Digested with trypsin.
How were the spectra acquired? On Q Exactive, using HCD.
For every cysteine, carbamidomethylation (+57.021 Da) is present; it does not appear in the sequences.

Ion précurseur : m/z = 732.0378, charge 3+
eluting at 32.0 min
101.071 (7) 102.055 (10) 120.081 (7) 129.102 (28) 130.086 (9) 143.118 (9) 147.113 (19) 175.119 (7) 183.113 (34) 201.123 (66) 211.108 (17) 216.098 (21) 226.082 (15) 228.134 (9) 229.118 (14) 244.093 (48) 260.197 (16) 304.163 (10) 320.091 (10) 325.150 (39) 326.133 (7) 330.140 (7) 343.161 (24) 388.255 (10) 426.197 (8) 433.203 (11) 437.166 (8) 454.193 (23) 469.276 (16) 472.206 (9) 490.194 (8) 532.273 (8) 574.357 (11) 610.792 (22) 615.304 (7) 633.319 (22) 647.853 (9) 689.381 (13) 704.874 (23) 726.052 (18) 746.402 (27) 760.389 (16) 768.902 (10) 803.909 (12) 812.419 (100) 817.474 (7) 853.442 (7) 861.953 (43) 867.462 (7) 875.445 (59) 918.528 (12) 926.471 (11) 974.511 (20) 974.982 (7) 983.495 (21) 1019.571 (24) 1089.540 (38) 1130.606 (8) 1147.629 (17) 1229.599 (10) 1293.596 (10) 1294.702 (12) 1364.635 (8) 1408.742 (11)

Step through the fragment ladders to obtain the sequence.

Precursor m/z = 732.0378, charge = 3+, neutral mass = 2193.092 Da.

From a start of water plus a proton (19.018), the y ions read from the C-terminal end:
y1 147.113: +128.095 = K
y2 260.197: +113.084 = L/I
y3 388.255: +128.058 = Q
y5 574.357: +186.102 = tentatively S + V, order unknown
y6 689.381: +115.024 = D
y7 817.474: +128.093 = K
y8 918.528: +101.054 = T
y9 1019.571: +101.043 = T
y10 1147.629: +128.058 = Q
y11 1294.702: +147.073 = F
y12 1408.742: +114.040 = N
What is left from the last y ion to MH+: 785.36 = an unresolved gap

Beginning at a proton (1.007), read the b ions from the N-terminus:
b2 229.118: +228.111 = tentatively D + L/I, or E + V, or M + P, order unknown
b3 343.161: +114.043 = N
b4 472.206: +129.045 = E

From b 472.206, y 1408.742 and the neutral mass: 314.16 = tentatively K + W, order unknown

The steps fix [228.111]NE[314.16]NFQTTKD[186.102]QLK, where a mass stands for residues that they leave open. Each L may be isoleucine.

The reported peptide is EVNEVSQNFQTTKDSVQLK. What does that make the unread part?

Gap 228.111 -> EV (228.111)
Gap 314.16 -> VSQ (314.159)
Gap 186.102 -> SV (186.100)
The whole peptide comes to 2193.091 Da, against 2193.092 measured.

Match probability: 99%
Peak identities: 101.071 imm Q | 102.055 a1 | 120.081 imm F | 129.102 y1-H2O | 130.086 y1-NH3 | 147.113 y1 | 201.123 a2 | 211.108 b2-H2O | 216.098 internal SQ | 226.082 internal NE-H2O | 229.118 b2 | 244.093 internal NE | 260.197 y2 | 325.150 b3-H2O | 326.133 b3-NH3 | 330.140 internal SQN | 343.161 b3 | 388.255 y3 | 454.193 b4-H2O | 472.206 b4 | 574.357 y5 | 647.853 y11²⁺ | 689.381 y6 | 704.874 y12²⁺ | 760.389 y13-NH3²⁺ | 768.902 y13²⁺ | 803.909 y14-NH3²⁺ | 812.419 y14²⁺ | 817.474 y7 | 853.442 y15-NH3²⁺ | 861.953 y15²⁺ | 918.528 y8 | 926.471 y16²⁺ | 974.982 y17-NH3²⁺ | 983.495 y17²⁺ | 1019.571 y9 | 1130.606 y10-NH3 | 1147.629 y10 | 1294.702 y11 | 1408.742 y12
Looks chimeric with: VAGM(ox)DVELTVEER [z=2] - 175.119 y1 | 228.134 b3 | 304.163 y2 | 433.203 y3 | 490.194 b5 | 532.273 y4 | 633.319 y5 | 746.402 y6 | 875.445 y7 | 974.511 y8 | 1089.540 y9 | 1293.596 y11 | 1364.635 y12